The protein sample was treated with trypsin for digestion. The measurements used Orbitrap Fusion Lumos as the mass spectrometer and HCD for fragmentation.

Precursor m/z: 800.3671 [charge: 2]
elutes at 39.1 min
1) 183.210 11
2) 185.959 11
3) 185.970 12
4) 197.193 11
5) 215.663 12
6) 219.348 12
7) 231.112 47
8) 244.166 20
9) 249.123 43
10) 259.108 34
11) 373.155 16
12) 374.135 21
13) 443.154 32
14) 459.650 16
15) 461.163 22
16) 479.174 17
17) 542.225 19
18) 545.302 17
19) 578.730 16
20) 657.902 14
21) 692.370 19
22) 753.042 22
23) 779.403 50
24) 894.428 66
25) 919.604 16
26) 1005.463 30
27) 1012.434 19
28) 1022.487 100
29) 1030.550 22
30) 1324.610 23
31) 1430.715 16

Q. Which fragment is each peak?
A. 249.123: a2 | 259.108: b2-18 | 374.135: b3-18 | 461.163: b4-18 | 479.174: b4 | 545.302: y4 | 692.370: y5 | 779.403: y6 | 894.428: y7 | 1005.463: y8-17 | 1022.487: y8

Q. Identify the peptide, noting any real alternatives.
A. EFDSVQDSFELQR (high)